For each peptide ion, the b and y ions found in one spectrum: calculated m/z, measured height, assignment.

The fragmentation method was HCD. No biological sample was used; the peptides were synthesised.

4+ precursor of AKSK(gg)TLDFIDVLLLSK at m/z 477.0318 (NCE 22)
147.113,4 = y1; 174.118,1 = y3++; 200.139,5 = b2; 230.660,13 = y4++; 234.145,19 = y2;
265.158,2 = b4++; 287.202,13 = y5++; 315.682,2 = b5++; 336.736,4 = y6++; 347.229,49 = y3;
372.224,3 = b6++; 394.250,1 = y7++; 411.887,9 = b10+++; 429.738,4 = b7++; 444.910,1 = b11+++;
450.792,1 = y8++; 460.313,95 = y4; 482.605,2 = b12+++; 503.272,26 = b8++; 529.309,2 = b4;
559.814,10 = b9++; 573.397,52 = y5; 617.327,90 = b10++; 630.357,3 = b5; 666.862,100 = b11++;
672.465,12 = y6; 723.404,30 = b12++; 743.441,4 = b6; 779.946,6 = b13++; 787.492,30 = y7;
858.468,6 = b7; 900.576,3 = y8; 1005.536,5 = b8; 1118.620,2 = b9; 1233.647,5 = b10

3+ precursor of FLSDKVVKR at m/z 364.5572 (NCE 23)
175.119,2 = y1; 261.160,6 = b2; 303.214,1 = y2; 315.227,7 = y5++; 372.740,3 = y6++;
402.282,5 = y3; 416.256,100 = y7++; 472.798,42 = y8++; 501.351,4 = y4

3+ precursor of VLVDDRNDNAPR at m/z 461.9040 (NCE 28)
213.160,11 = b2; 421.715,4 = y7++; 457.252,4 = y4; 479.228,24 = y8++; 536.742,19 = y9++;
586.276,100 = y10++; 642.818,34 = y11++

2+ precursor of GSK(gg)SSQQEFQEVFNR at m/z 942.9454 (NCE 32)
145.061,1 = b2; 175.119,25 = y1; 289.162,32 = y2; 387.199,44 = b3; 436.230,81 = y3;
474.231,17 = b4; 535.299,55 = y4; 561.263,7 = b5; 664.341,49 = y5; 689.321,10 = b6;
706.334,3 = y11++; 792.400,53 = y6; 817.380,7 = b7; 870.919,6 = y13++; 914.435,5 = y14++;
939.468,81 = y7; 946.422,7 = b8; 1068.511,82 = y8; 1093.491,5 = b9; 1196.569,83 = y9;
1221.549,3 = b10; 1324.628,38 = y10; 1350.592,3 = b11; 1411.660,80 = y11; 1449.661,2 = b12;
1498.692,100 = y12